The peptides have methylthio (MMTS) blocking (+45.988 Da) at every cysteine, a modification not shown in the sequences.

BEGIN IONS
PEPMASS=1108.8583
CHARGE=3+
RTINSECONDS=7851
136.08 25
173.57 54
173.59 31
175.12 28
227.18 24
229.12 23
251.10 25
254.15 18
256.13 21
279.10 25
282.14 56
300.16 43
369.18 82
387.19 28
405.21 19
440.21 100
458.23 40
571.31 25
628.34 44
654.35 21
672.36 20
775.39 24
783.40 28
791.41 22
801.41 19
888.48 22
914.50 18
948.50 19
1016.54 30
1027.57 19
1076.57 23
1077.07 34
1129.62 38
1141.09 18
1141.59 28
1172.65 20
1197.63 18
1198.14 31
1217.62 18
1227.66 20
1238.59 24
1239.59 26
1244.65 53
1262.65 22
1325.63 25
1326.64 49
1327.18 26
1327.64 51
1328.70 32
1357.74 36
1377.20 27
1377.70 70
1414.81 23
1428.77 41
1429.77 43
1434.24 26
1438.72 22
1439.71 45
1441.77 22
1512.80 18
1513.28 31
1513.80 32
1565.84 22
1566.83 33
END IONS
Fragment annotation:
136.08 → immonium Y
251.10 → a2+
279.10 → b2+
791.41 → y14++
Potential peptides:
- DYLSGFQEQCDAILNDVNSALQHLESLQK (toss-up, 60%)

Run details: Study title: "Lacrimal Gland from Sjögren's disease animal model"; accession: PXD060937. The sample was sourced from Mus musculus. The sample: material: lacrimal gland; strain: NOR/LtJ (NOD-derived); health: Sjögren's disease model (dry eye); time: 38 weeks of age; extract: urea lysate, S-Trap tryptic digest. Proteins were subjected to digestion with trypsin. Instrument = Orbitrap Fusion ETD; fragmentation = HCD.